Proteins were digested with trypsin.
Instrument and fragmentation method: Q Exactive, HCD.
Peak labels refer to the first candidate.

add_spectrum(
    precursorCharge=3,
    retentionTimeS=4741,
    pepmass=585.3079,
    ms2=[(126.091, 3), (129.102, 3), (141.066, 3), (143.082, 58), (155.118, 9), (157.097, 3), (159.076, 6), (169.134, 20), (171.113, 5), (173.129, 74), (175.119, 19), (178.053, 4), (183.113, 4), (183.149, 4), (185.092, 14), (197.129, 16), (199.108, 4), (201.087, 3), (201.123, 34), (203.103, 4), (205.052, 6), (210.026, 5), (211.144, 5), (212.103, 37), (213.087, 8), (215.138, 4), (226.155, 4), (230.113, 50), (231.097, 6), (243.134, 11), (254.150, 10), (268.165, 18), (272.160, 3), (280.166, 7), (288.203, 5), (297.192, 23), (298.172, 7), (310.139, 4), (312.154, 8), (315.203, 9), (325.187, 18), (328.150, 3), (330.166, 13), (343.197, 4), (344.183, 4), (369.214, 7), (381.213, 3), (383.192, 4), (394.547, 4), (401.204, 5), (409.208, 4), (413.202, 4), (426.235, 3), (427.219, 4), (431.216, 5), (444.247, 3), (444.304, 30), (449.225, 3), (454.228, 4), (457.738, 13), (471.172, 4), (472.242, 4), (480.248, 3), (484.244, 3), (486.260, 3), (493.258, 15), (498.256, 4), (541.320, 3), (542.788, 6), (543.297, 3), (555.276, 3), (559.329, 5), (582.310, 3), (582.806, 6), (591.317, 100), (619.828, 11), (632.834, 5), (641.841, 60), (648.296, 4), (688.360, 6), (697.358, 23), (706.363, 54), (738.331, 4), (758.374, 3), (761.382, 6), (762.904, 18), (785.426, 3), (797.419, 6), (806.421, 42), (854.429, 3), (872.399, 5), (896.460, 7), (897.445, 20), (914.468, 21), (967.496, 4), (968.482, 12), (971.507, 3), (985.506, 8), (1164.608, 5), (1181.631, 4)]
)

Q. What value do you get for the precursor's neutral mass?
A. Evaluating 3 × (m/z − 1.00728) gives 1752.902 Da.

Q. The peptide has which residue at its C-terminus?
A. That is arginine (R).

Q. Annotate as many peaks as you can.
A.
y1+ 175.119
y2+ 288.203
y3+ 444.304
y4+ 559.329
y4++ 280.166
y6++ 409.208
y7+ 914.468
y7++ 457.738
y8+ 985.506
y8++ 493.258
y9++ 542.788
y10+ 1181.631
y10++ 591.317
y11++ 641.841
y12++ 706.363
y13++ 762.904
y14++ 806.421
b2+ 143.082
b3+ 230.113
b4+ 343.197
b5+ 472.242
y4-H2O+ 541.320
y7-H2O+ 896.460
y7-NH3+ 897.445
y7-NH3++ 449.225
y8-H2O+ 967.496
y8-NH3+ 968.482
y10-NH3+ 1164.608
y10-H2O++ 582.310
y10-NH3++ 582.806
y11-H2O++ 632.834
y12-H2O++ 697.358
y14-H2O++ 797.419
b3-H2O+ 212.103
b4-H2O+ 325.187
b5-H2O+ 454.228
b6-H2O+ 555.276
a4+ 315.203
a5+ 444.247
int AS-H2O 141.066
int AS 159.076
int PV-CO 169.134
int VA 171.113
int SL-CO 173.129
int SL-H2O 183.113
int PV 197.129
int TP 199.108
int SL 201.123
int ET-CO 203.103
int ET-H2O 213.087
int LE-CO 215.138
int ET 231.097
int LE 243.134
int ASL-H2O 254.150
int PVA 268.165
int ASL 272.160
int ETP-H2O 310.139
int SLE-H2O 312.154
int ETP 328.150
int SLE 330.166
int LET 344.183
int TPVA 369.214
int ASLE 401.204
int ETPV 427.219
int SLET 431.216
int PEED 471.172

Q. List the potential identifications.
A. AASLETPVAPEEDRLR (prob. 99%)

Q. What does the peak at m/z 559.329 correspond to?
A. You are looking at y4+ at m/z 559.329, which corresponds to the last 4 residues (DRLR), charge 1+.

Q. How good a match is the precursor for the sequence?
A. The m/z calculates to 585.3075, so the error is +0.7 ppm.

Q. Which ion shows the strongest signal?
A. m/z 591.317 is assigned as y10++, that is, the last 10 residues (PVAPEEDRLR), charge 2+.